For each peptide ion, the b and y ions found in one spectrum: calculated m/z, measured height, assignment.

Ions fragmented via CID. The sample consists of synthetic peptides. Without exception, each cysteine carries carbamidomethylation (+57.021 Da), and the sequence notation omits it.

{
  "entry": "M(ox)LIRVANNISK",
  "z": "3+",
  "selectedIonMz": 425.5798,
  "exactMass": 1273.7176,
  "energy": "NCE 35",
  "mzs": [507.806, 407.734, 564.348, 564.813, 575.315, 451.264, 350.712, 315.194, 261.127, 530.312, 234.145, 374.211, 521.297, 461.272, 347.229, 265.660, 646.352, 288.161, 464.755, 629.380, 147.113, 373.214, 323.680, 745.420, 700.417, 174.118, 231.140, 928.503, 814.460, 901.521],
  "intensities": [100, 37, 25, 25, 19, 16, 11, 8, 7, 7, 6, 5, 5, 5, 5, 5, 4, 3, 3, 3, 2, 2, 1, 1, 1, 1, 1, 1, 1, 1],
  "ann": ["y9++", "b7++", "y10++", "b10++", "y5", "y8++", "b6++", "b5++", "b2", "b4", "y2", "b3", "b9++", "y4", "y3", "b4++", "y6", "y5++", "b8++", "b5", "y1", "y7++", "y6++", "y7", "b6", "y3++", "y4++", "b8", "b7", "y8"]
}

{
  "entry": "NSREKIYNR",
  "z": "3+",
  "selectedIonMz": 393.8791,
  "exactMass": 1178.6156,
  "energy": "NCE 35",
  "mzs": [452.225, 364.706, 615.321, 283.158, 533.294, 565.309, 289.162, 489.778, 358.183, 503.259, 487.226, 175.119, 347.206, 308.164, 226.616, 244.117, 202.082, 446.238, 411.727, 693.404, 728.405, 145.085, 822.447],
  "intensities": [100, 56, 29, 26, 25, 24, 19, 19, 16, 16, 14, 14, 13, 8, 4, 4, 4, 4, 3, 2, 1, 1, 1],
  "ann": ["y3", "b6++", "b5", "y4++", "y8++", "y4", "y2", "y7++", "b3", "b8++", "b4", "y1", "y5++", "b5++", "y3++", "b4++", "b2", "b7++", "y6++", "y5", "b6", "y2++", "y6"]
}

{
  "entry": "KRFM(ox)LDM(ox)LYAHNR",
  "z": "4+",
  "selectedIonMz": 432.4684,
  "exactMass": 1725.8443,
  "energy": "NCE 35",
  "mzs": [426.221, 534.272, 497.258, 460.724, 574.779, 518.237, 518.251, 533.590, 481.557, 404.213, 480.237, 387.206, 330.664, 477.730, 660.321, 213.614, 289.162, 175.119, 249.133, 615.804, 258.473, 356.517, 579.307, 383.522, 651.323, 285.203, 345.827, 290.157, 346.699, 307.485, 773.405, 318.823, 648.297, 220.779, 231.469, 166.424, 807.418, 142.745, 143.105, 193.774, 721.831, 692.391, 434.551, 920.441, 954.454, 1148.552, 776.874, 1035.468],
  "intensities": [100, 58, 55, 36, 30, 29, 29, 28, 23, 22, 19, 18, 17, 15, 15, 14, 13, 11, 11, 11, 10, 4, 4, 4, 4, 4, 3, 3, 3, 3, 2, 2, 2, 2, 2, 1, 1, 1, 1, 1, 1, 1, 1, 1, 1, 1, 1, 1],
  "ann": ["y3", "b8++", "y4", "y7++", "y9++", "y8++", "b12+++", "y12+++", "y11+++", "b6++", "b11+++", "y6++", "y5++", "b7++", "y5", "y3++", "y2", "y1", "y4++", "b9++", "y6+++", "b8+++", "b4", "y9+++", "b10++", "b2", "y8+++", "b4++", "b5++", "y7+++", "y6", "b7+++", "y10++", "y5+++", "b5+++", "y4+++", "b6", "y3+++", "b2++", "b4+++", "y11++", "b5", "b10+++", "y7", "b7", "y9", "b12++", "y8"]
}